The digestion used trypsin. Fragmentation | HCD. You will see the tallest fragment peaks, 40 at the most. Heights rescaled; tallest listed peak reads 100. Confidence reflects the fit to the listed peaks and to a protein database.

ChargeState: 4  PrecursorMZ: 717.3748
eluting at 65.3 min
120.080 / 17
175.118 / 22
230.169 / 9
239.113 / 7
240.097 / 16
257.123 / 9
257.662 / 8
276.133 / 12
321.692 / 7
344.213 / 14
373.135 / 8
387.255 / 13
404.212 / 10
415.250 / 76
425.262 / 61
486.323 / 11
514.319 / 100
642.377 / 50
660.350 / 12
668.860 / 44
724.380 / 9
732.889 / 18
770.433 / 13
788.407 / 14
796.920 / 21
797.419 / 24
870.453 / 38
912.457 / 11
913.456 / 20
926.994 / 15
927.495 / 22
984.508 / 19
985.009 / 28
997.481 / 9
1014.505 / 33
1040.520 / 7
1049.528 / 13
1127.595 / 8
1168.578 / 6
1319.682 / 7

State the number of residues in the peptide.
Number of residues: 22.

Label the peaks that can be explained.
175.118 -> y_1 +R, 425.262 -> y_3 +HI, 913.456 -> y_7, 668.860 -> y_11++, 732.889 -> y_12++ +Q, 796.920 -> y_13++ +Q, 870.453 -> y_14++ +F, 926.994 -> y_15++ +L, 984.508 -> y_16++ +D, 344.213 -> b_1 +[TMT6plex]-N, 415.250 -> b_2 +A, 514.319 -> b_3 +V, 642.377 -> b_4 +Q, 770.433 -> b_5 +Q, 1014.505 -> b_7 +ED, 1127.595 -> b_8 +L, 1319.682 -> y_11-NH3, 660.350 -> y_11-NH3++, 724.380 -> y_12-NH3++, 788.407 -> y_13-NH3++, 1040.520 -> y_17-NH3++, 1168.578 -> y_19-NH3++, 997.481 -> b_7-NH3, 387.255 -> a_2, 486.323 -> a_3, 257.123 -> int(QQ), 276.133 -> int(FQ), 373.135 -> int(QED), 120.080 -> imm(F), 230.169 -> tag ion, 797.419 -> y_13++ M+1, 927.495 -> y_15++ M+1, 985.009 -> y_16++ M+1

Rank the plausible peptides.
1) [TMT6plex]-NAVQQEDLFQQPGLRPEFDHIR, 0.99

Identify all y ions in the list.
y1, y3, y7, y11, y12, y13, y14, y15 and y16.

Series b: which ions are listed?
b1, b2, b3, b4, b5, b7 and b8.

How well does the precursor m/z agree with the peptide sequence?
Error in ppm: -0.8 (calculated m/z 717.3754).